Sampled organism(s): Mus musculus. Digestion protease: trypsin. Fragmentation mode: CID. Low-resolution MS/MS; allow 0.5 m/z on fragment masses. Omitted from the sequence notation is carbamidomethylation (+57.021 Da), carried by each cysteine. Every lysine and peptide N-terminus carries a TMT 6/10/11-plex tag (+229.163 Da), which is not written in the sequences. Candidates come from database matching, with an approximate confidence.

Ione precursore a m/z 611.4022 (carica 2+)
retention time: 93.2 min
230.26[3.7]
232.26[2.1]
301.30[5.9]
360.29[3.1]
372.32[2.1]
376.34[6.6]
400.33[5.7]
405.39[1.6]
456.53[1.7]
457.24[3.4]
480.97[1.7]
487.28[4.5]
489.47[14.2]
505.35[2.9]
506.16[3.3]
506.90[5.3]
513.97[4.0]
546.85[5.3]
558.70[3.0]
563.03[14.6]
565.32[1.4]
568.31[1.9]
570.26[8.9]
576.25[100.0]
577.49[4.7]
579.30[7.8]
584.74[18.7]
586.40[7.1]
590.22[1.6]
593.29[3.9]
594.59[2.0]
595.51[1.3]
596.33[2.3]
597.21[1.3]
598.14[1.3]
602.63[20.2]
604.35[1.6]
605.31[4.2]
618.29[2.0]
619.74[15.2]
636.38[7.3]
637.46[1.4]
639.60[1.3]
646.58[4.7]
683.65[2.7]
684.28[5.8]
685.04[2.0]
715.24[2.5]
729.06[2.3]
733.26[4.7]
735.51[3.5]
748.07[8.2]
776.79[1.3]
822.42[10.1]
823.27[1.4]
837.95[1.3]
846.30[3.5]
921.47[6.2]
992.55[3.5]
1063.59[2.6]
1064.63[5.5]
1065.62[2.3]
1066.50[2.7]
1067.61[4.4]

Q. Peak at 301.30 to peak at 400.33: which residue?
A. Subtraction gives 99.03, which matches the residue mass of valine (V) (99.07).

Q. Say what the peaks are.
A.
- y1 +K, 376.34
- y2 +L, 489.47
- y3 +F, 636.38
- y4 +V, 735.51
- y5 +S, 822.42
- y6 +V, 921.47
- b1 +A, 301.30
- b2 +V, 400.33
- b3 +S, 487.28
- b4 +V, 586.40
- a2, 372.32
- prec-H2O 2+, 602.63
- y3 M+1, 637.46
- y5 M+1, 823.27

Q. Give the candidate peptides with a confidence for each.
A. AVSVFLK
Confidence: 0.99

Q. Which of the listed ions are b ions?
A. b1, b2, b3 and b4.

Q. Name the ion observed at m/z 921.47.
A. That peak, m/z 921.47, is y6: the last 6 residues (VSVFLK), charge 1+.

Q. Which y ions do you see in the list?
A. y1, y2, y3, y4, y5 and y6.